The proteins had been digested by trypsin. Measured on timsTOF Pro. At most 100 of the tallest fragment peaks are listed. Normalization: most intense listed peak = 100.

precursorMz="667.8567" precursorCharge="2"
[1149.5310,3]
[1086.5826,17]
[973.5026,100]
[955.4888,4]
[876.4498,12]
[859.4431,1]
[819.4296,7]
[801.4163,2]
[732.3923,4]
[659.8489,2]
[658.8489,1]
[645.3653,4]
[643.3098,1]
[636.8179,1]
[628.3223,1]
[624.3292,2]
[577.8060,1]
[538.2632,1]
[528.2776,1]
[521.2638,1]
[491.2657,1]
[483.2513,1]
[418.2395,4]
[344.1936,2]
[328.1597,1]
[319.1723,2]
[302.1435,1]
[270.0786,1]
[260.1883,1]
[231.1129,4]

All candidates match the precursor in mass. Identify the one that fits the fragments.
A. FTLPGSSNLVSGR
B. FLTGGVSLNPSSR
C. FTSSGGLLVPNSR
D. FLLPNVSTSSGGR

A, sequence FTLPGSSNLVSGR.

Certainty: 0.99
Fragment matches: y10 (973.5026) | y11 (1086.5826) | y9 (876.4498) | y8 (819.4296) | y4 (418.2395) | b2-H2O (231.1129) | y7 (732.3923) | y6 (645.3653) | y10-H2O (955.4888) | b3-H2O (344.1936) | y3 (319.1723) | y8-H2O (801.4163) | y3-NH3 (302.1435) | parent-H2O^2 (658.8489)